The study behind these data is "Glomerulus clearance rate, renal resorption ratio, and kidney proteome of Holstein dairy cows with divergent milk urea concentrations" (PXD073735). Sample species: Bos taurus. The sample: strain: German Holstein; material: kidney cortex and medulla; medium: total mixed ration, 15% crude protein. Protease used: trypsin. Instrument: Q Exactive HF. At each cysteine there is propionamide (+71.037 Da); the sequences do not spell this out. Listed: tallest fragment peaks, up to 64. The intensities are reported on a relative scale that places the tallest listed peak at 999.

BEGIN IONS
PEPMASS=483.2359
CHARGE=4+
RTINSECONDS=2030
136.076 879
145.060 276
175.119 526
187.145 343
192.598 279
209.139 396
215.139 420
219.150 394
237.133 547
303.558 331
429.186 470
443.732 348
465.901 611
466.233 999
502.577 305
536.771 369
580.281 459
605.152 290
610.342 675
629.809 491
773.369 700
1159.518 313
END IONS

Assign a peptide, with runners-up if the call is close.
SGVYQHVSGEIM(diox)GGHAIR
Certainty: good, 90%

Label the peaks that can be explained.
466.233 = y13^3+ iso1, 136.076 = imm(Y), 773.369 = y7, 610.342 = y6, 465.901 = y13^3+, 237.133 = int HV, 175.119 = y1, 629.809 = y12^2+, 429.186 = int YQH, 580.281 = y11^2+, 209.139 = int HV-CO, 536.771 = y10^2+, 443.732 = y8^2+, 145.060 = b2